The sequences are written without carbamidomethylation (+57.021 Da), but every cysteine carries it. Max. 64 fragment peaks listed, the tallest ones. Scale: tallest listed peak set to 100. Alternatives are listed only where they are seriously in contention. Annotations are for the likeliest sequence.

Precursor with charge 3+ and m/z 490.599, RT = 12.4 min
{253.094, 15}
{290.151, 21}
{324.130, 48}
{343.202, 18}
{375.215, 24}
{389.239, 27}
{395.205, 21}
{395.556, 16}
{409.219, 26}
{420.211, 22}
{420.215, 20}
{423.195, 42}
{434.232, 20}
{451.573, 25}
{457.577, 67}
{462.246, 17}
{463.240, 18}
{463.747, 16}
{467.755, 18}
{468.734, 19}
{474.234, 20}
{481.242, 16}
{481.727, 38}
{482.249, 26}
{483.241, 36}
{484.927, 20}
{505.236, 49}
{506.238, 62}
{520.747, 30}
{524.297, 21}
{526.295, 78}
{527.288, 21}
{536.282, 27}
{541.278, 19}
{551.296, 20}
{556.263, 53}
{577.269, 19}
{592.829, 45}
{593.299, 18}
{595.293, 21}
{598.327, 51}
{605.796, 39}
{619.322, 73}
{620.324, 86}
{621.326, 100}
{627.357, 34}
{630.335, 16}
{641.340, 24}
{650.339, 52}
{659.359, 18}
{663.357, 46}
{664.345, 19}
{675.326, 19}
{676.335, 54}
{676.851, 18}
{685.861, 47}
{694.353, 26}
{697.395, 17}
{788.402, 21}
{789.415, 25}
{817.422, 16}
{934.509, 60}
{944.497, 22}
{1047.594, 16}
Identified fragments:
389.24 → y3
526.30 → y4
663.36 → y5
934.51 → y8
467.76 → y8^2
1047.59 → y9
524.30 → y9^2
592.83 → y10^2
395.56 → y10^3
650.34 → y11^2
685.86 → y12^2
457.58 → y12^3
423.20 → b4
536.28 → b5
593.30 → b6
694.35 → b7
944.50 → b9
541.28 → b10^2
605.80 → b11^2
641.34 → y11-H2O^2
676.85 → y12-H2O^2
676.34 → b7-H2O
789.42 → b8-H2O
463.75 → b9-H2O^2
395.21 → a4
484.93 → precursor-NH3^3
324.13 → internal ADH
409.22 → internal HIGT
Likeliest peptide: VADHIGTIHHEIK (70%); or VADHLGTIHHEIK (25%)
The I/L forms fit the peaks equally well.

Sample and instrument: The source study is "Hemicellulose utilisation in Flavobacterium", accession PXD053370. Origin (species): Flavobacterium sp. F52. Experimental condition: strain: DSM2064 (UW101); material: whole cells; medium: minimal A medium with xyloglucan. Protease: trypsin. Spectra were acquired on Orbitrap Fusion.